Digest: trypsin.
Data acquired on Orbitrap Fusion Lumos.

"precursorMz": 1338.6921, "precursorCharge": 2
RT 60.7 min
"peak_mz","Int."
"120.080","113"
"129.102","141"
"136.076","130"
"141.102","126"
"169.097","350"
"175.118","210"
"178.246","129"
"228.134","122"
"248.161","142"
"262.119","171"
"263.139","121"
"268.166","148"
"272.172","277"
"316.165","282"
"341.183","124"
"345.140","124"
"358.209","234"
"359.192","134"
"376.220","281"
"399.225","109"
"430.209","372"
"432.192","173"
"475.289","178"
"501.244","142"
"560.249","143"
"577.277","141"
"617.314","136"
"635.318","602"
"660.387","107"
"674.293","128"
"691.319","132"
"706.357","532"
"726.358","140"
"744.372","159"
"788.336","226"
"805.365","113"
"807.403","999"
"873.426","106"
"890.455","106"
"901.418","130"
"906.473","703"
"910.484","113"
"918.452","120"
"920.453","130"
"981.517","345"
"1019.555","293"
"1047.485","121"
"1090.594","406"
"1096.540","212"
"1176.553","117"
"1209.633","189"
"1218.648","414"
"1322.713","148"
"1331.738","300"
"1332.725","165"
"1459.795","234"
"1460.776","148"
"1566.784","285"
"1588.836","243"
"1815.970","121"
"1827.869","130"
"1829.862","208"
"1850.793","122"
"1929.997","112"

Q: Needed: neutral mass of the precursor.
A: From (m/z − 1.00728) × 2 we get 2675.370 Da.

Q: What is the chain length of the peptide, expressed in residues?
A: The peptide has 24 residues.

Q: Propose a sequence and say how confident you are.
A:
1) AVPAFNFNNLEQLQAIVTAC(cam)VQTK (99%)

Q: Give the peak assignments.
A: {"y2": 248.161, "y3": 376.220, "y4": 475.289, "y5": 635.318, "y6": 706.357, "y7": 807.403, "y8": 906.473, "y9": 1019.555, "y10": 1090.594, "y11": 1218.648, "y12": 1331.738, "y13": 1459.795, "y14": 1588.836, "y16": 1815.970, "y17": 1929.997, "b3": 268.166, "y1-H2O": 129.102, "y3-H2O": 358.209, "y3-NH3": 359.192, "y5-H2O": 617.314, "internal-PA-CO": 141.102, "internal-PA": 169.097, "internal-NL": 228.134, "internal-FN": 262.119, "internal-PAF": 316.165, "internal-PAFN": 430.209, "internal-VTAC(cam)": 432.192, "internal-PAFNF": 577.277, "internal-PAFNFN": 691.319, "immonium F": 120.080}

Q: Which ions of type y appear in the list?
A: y2, y3, y4, y5, y6, y7, y8, y9, y10, y11, y12, y13, y14, y16 and y17.

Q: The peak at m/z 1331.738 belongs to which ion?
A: mz=1331.738; ion=y12; description=the last 12 residues (LQAIVTACVQTK), charge 1+

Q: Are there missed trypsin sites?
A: It has none.